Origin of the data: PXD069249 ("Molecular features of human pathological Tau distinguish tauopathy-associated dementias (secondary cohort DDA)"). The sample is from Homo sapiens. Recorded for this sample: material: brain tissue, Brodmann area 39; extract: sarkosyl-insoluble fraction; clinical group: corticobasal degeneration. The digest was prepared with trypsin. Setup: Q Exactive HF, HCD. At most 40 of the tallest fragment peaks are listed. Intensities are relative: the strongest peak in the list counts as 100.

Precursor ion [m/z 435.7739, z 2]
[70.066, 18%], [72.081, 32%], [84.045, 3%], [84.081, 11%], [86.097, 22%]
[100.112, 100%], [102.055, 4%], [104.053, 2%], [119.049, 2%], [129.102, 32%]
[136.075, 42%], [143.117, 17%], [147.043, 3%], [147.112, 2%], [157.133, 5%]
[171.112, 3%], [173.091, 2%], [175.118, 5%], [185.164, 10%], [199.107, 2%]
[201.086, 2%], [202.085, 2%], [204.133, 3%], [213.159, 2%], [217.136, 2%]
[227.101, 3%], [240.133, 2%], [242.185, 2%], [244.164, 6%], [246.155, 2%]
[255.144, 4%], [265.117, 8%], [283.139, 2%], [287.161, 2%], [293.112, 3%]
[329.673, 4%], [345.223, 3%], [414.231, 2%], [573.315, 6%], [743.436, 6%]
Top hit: KLEQKPK, 45%
Annotation: Imm-P = 70.066 | Imm-E-H2O = 84.045 | Imm-K-NH3 = 84.081 | Imm-L/I = 86.097 | Imm-E = 102.055 | y1-H2O+ = 129.102 | y1+ = 147.112 | b2+ = 242.185 | y2+ = 244.164